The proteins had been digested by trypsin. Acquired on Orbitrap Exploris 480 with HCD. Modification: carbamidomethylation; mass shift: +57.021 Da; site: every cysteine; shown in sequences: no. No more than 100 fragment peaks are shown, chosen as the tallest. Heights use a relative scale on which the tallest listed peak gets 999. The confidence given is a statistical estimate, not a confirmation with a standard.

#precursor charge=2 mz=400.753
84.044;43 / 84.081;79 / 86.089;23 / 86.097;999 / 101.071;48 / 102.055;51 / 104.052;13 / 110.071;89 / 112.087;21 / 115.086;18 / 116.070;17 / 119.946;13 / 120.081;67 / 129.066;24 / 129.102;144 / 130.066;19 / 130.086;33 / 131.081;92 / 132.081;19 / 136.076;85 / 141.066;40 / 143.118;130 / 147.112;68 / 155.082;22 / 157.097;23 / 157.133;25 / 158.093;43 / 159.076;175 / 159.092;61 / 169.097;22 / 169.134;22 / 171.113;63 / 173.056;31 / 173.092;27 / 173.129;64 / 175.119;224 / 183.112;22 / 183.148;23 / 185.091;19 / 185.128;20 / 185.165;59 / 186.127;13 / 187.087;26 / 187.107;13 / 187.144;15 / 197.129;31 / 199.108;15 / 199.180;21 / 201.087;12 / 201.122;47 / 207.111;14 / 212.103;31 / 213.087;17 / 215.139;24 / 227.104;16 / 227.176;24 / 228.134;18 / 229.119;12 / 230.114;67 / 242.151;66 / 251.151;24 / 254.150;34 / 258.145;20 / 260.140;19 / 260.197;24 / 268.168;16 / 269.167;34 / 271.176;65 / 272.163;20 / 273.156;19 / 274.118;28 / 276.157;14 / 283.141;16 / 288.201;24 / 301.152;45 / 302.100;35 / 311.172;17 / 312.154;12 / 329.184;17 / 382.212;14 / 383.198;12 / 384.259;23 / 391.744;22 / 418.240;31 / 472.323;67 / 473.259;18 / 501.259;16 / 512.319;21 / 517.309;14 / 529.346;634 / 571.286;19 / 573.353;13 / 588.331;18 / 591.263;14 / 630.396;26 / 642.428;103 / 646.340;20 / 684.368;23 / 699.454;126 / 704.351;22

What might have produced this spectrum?
- TGIGALLR - near certain, 99%

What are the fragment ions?
175.119 [y1]; 288.201 [y2]; 472.323 [y4]; 529.346 [y5]; 642.428 [y6]; 699.454 [y7]; 159.076 [b2]; 272.163 [b3]; 329.184 [b4]; 158.093 [y1-NH3]; 271.176 [y2-NH3]; 384.259 [y3-NH3]; 512.319 [y5-NH3]; 141.066 [b2-H2O]; 254.150 [b3-H2O]; 311.172 [b4-H2O]; 382.212 [b5-H2O]; 131.081 [a2]; 391.744 [precursor-H2O²⁺]; 101.071 [internal-GA-CO]; 129.066 [internal-GA]; 143.118 [internal-GI-CO]; 157.133 [internal-AL-CO]; 171.113 [internal-GI]; 185.128 [internal-AL]; 199.180 [internal-LL-CO]; 227.176 [internal-LL]; 228.134 [internal-GIG]; 242.151 [internal-IGA]; 86.097 [L/I immonium]; 112.087 [R-NH3 immonium]

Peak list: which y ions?
y1, y2, y4, y5, y6 and y7.

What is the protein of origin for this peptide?
GTPase Der (der, Q1LLJ5), residues 337 to 344.

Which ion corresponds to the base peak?
Identity of m/z 86.097: L/I immonium - the immonium ion of leucine or isoleucine.

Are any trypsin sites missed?
No missed sites.